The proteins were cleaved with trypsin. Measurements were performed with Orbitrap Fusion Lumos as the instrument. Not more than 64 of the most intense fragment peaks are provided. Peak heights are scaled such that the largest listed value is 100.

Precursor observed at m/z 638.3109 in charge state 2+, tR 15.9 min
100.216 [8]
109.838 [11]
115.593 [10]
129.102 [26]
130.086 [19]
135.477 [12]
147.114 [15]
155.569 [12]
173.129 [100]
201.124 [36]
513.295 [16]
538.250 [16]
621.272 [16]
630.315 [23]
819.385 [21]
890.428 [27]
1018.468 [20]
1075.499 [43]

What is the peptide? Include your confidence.
TVGQAFEVC[Carbamidomethyl]HK
Est. probability: 0.99

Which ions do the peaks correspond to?
129.102 [y1-H2O]; 130.086 [y1-NH3]; 147.114 [y1]; 173.129 [a2]; 201.124 [b2]; 538.250 [y9++]; 819.385 [y6]; 890.428 [y7]; 1018.468 [y8]; 1075.499 [y9]

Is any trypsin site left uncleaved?
None present.